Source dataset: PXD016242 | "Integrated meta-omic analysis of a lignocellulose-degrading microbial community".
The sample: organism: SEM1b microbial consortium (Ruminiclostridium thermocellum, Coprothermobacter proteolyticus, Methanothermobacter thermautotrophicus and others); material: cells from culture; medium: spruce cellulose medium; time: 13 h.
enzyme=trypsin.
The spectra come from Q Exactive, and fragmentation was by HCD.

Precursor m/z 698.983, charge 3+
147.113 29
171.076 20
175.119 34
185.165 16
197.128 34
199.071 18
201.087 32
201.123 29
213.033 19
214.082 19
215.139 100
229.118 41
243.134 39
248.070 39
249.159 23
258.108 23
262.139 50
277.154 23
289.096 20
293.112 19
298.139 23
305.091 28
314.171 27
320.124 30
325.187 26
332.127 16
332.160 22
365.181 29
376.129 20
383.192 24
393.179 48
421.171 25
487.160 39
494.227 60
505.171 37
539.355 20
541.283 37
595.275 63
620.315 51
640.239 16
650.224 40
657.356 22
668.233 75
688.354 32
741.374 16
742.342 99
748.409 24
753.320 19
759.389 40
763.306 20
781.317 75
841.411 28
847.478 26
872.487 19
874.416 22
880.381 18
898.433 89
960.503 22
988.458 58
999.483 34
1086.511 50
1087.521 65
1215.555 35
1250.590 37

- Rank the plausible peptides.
  SC[Carbamidomethyl]GAEYIVESTGVFTTMDK (99%)

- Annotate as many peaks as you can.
  * 147.11 = y1 +K
* 262.14 = y2 +D
* 393.18 = y3 +M
* 494.23 = y4 +T
* 595.28 = y5 +T
* 298.14 = y5 2+
* 742.34 = y6 +F
* 841.41 = y7 +V
* 898.43 = y8 +G
* 999.48 = y9 +T
* 1086.51 = y10 +S
* 1215.56 = y11 +E
* 248.07 = b2 +SC[Carbamidomethyl]
* 305.09 = b3 +G
* 376.13 = b4 +A
* 505.17 = b5 +E
* 668.23 = b6 +Y
* 781.32 = b7 +I
* 880.38 = b8 +V
* 487.16 = b5-H2O
* 650.22 = b6-H2O
* 763.31 = b7-H2O
* 640.24 = a6
* 753.32 = a7
* 201.09 = internal AE
* 201.12 = internal VE-CO
* 229.12 = internal VE
* 249.16 = internal YI-CO
* 258.11 = internal GAE
* 277.15 = internal YI
* 289.10 = internal C[Carbamidomethyl]GA
* 293.11 = internal EY
* 421.17 = internal GAEY
Further peaks fit a co-eluting peptide: ELASMAEIYVNDAFGTAHR/3 at m/z 699.00, with y1 175.12, b2 243.13, b3 314.17, y5 541.28, y6 688.35, y7 759.39, y8 874.42, y9 988.46, y10 1087.52, y11 1250.59